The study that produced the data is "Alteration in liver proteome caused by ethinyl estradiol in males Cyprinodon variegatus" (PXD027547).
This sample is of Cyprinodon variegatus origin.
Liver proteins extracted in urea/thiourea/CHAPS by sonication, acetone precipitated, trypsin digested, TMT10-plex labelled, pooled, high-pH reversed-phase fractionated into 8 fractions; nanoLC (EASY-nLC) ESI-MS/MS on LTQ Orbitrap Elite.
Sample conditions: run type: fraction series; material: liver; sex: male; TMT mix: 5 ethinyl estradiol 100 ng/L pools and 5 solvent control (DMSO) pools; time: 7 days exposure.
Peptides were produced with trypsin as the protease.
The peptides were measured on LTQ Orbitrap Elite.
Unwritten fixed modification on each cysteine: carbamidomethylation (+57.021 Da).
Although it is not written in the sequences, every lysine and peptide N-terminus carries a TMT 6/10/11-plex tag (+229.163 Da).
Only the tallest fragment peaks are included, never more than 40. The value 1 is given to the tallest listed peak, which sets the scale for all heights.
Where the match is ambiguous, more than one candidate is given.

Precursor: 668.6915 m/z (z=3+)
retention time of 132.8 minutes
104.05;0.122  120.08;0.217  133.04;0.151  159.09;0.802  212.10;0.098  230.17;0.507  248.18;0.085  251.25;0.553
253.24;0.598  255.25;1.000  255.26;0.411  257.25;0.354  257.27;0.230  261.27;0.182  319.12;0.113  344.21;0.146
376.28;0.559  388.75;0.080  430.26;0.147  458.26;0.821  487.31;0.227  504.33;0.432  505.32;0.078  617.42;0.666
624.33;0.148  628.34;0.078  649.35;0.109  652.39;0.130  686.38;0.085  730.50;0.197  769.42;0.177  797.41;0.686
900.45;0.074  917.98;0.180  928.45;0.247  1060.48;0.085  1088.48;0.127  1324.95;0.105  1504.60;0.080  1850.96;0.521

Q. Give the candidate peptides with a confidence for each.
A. NNPNQMCWLLQK
Conf.: firm
Other possibilities: -

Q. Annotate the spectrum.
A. 376.28 -> y1, 504.33 -> y2, 617.42 -> y3, 730.50 -> y4, 344.21 -> b1, 458.26 -> b2, 797.41 -> b5, 928.45 -> b6, 1088.48 -> b7, 487.31 -> y2-NH3, 430.26 -> a2, 769.42 -> a5, 900.45 -> a6, 1060.48 -> a7, 212.10 -> internal NP, 104.05 -> immonium M, 133.04 -> immonium C(cam), 159.09 -> immonium W, 230.17 -> tag ion

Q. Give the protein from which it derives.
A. phosphoethanolamine N-methyltransferase (A0A3Q2E2D2), residues 212 to 223 (other genes whose proteins hold it: 1).